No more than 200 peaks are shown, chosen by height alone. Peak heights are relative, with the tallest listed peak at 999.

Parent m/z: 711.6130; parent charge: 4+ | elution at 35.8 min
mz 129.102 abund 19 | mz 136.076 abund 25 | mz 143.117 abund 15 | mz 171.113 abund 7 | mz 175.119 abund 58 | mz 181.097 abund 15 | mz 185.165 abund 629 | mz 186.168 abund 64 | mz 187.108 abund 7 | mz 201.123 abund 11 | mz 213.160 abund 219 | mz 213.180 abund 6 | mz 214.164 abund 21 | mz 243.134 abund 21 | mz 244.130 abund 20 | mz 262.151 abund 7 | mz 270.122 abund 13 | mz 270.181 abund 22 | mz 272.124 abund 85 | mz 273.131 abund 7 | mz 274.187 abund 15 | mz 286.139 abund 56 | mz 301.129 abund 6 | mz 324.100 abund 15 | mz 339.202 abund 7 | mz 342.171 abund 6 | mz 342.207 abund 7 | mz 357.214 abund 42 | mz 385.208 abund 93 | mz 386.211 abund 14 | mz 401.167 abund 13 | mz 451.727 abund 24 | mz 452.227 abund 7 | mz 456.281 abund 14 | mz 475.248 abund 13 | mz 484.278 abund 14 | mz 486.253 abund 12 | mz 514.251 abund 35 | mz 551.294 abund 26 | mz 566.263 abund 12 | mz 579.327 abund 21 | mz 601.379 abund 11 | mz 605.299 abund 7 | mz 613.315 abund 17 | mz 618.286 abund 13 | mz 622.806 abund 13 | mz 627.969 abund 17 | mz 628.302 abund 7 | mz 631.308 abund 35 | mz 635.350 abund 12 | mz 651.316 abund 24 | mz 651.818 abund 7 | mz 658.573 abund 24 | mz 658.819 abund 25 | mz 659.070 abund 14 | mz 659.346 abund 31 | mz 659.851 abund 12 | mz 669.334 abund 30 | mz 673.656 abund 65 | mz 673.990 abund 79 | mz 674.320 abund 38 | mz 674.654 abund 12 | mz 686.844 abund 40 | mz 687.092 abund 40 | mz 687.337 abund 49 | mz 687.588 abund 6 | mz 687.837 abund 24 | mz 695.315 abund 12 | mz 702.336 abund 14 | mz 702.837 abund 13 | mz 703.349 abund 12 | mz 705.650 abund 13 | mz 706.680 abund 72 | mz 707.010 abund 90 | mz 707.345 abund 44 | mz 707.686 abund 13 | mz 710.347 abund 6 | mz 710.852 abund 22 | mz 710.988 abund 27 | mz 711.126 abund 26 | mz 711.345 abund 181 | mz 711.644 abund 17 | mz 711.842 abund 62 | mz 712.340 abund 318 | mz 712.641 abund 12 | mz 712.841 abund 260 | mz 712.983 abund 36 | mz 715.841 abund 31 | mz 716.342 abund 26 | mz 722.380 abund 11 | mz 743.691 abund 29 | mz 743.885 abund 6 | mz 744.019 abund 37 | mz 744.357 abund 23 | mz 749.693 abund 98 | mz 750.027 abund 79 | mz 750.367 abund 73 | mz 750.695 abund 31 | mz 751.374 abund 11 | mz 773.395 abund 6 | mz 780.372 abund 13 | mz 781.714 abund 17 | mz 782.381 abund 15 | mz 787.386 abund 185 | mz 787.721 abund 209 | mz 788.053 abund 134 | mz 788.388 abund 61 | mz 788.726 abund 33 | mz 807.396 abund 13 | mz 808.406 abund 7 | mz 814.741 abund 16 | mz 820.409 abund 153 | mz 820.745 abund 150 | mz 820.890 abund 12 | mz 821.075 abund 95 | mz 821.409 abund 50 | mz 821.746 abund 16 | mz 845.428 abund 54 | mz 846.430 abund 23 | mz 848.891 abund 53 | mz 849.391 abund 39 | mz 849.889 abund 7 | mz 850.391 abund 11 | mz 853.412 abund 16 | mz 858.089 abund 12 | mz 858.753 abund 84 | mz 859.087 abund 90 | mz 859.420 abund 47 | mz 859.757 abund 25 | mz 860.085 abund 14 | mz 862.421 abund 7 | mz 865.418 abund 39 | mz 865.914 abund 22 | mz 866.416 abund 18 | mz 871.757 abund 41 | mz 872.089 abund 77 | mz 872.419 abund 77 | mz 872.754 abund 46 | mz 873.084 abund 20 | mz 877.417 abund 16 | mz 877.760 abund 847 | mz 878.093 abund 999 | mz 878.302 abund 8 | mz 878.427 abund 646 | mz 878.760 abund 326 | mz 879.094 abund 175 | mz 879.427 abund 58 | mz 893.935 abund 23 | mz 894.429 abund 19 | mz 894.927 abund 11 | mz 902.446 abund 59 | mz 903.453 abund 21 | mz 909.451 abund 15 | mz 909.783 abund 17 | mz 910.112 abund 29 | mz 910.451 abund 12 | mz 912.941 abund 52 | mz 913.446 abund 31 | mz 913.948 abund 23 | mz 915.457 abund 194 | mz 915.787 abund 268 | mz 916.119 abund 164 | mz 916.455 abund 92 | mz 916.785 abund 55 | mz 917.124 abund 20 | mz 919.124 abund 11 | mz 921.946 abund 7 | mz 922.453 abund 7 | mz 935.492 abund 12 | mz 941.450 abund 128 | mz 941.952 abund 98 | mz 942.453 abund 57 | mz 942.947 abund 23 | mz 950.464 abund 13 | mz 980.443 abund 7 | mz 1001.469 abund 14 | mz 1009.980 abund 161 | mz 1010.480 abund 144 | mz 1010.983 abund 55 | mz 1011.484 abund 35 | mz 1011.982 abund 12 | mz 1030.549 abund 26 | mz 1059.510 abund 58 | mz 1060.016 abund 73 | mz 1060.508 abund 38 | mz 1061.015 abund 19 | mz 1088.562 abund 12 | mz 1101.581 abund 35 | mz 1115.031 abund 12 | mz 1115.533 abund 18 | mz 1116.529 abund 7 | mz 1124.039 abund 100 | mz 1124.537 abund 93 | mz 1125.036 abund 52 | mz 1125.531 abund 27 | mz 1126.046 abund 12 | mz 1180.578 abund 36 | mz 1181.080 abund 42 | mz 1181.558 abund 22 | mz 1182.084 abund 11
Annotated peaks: 175.119 is y1 +R, 262.151 is y2 +S, 579.327 is y5 +GFI, 902.446 is y7 +EH[Carbamidomethyl], 451.727 is y7²⁺, 651.316 is y10²⁺ +RQD, 715.841 is y11²⁺ +E, 848.891 is y13²⁺ +HE, 566.263 is y13³⁺, 912.941 is y14²⁺ +K, 941.450 is y15²⁺ +G, 627.969 is y15³⁺, 1009.980 is y16²⁺ +H, 673.656 is y16³⁺, 1059.510 is y17²⁺ +V, 706.680 is y17³⁺, 1124.039 is y18²⁺ +E, 749.693 is y18³⁺, 1180.578 is y19²⁺ +I, 787.386 is y19³⁺, 820.409 is y20³⁺ +V, 858.753 is y21³⁺ +D, 877.760 is y22³⁺ +G, 658.573 is y22⁴⁺, 915.457 is y23³⁺ +L, 686.844 is y23⁴⁺, 213.160 is b2 +VL, 270.181 is b3 +G, 385.208 is b4 +D, 484.278 is b5 +V, 1001.469 is y16-NH3²⁺, 1115.031 is y18-H2O²⁺, 185.165 is a2, 357.214 is a4, 456.281 is a5, 143.117 is int(LG-CO), 171.113 is int(LG), 201.123 is int(IS), 243.134 is int(IE), 272.124 is int(GDV), 286.139 is int(LGD), 452.227 is int(GKHE), 186.168 is a2 isotope, 214.164 is b2 isotope, 386.211 is b4 isotope, 628.302 is y15³⁺ isotope, 651.818 is y10²⁺ isotope, 658.819 is y22⁴⁺ isotope, 659.070 is y22⁴⁺ 2nd isotope, 673.990 is y16³⁺ isotope, 674.320 is y16³⁺ 2nd isotope, 674.654 is y16³⁺ 3rd isotope, 687.092 is y23⁴⁺ isotope, 687.337 is y23⁴⁺ 2nd isotope, 687.588 is y23⁴⁺ 3rd isotope, 707.010 is y17³⁺ isotope, 707.345 is y17³⁺ 2nd isotope, 707.686 is y17³⁺ 3rd isotope, 716.342 is y11²⁺ isotope, 750.027 is y18³⁺ isotope, 750.367 is y18³⁺ 2nd isotope, 750.695 is y18³⁺ 3rd isotope, 787.721 is y19³⁺ isotope, 788.053 is y19³⁺ 2nd isotope, 788.388 is y19³⁺ 3rd isotope, 820.745 is y20³⁺ isotope, 821.075 is y20³⁺ 2nd isotope, 821.409 is y20³⁺ 3rd isotope, 849.391 is y13²⁺ isotope, 849.889 is y13²⁺ 2nd isotope, 850.391 is y13²⁺ 3rd isotope, 859.087 is y21³⁺ isotope, 859.420 is y21³⁺ 2nd isotope, 859.757 is y21³⁺ 3rd isotope, 878.093 is y22³⁺ isotope, 878.427 is y22³⁺ 2nd isotope, 878.760 is y22³⁺ 3rd isotope, 903.453 is y7 isotope, 913.446 is y14²⁺ isotope, 913.948 is y14²⁺ 2nd isotope, 915.787 is y23³⁺ isotope, 916.119 is y23³⁺ 2nd isotope, 916.455 is y23³⁺ 3rd isotope, 941.952 is y15²⁺ isotope, 942.453 is y15²⁺ 2nd isotope, 942.947 is y15²⁺ 3rd isotope, 1010.480 is y16²⁺ isotope, 1010.983 is y16²⁺ 2nd isotope, 1011.484 is y16²⁺ 3rd isotope, 1060.016 is y17²⁺ isotope, 1060.508 is y17²⁺ 2nd isotope, 1061.015 is y17²⁺ 3rd isotope, 1115.533 is y18-H2O²⁺ isotope, 1124.537 is y18²⁺ isotope, 1125.036 is y18²⁺ 2nd isotope, 1125.531 is y18²⁺ 3rd isotope, 1181.080 is y19²⁺ isotope
Hits: {"VLGDVIEVHGKHEERQDEH[Carbamidomethyl]GFISR": 0.50, "VLGDVIEVHGKHEERQDE[Carbamidomethyl]HGFISR": 0.15}
The peaks do not settle the modification site.
Measured neutral mass: 2842.423 Da

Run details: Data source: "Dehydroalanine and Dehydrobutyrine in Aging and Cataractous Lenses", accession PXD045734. The sample material stems from Homo sapiens. Conditions of this sample: material: lens fiber cells; extract: urea-insoluble fraction; lens region: outer nucleus. Protein digestion was performed with trypsin. Instrument: Q Exactive; fragmentation: HCD.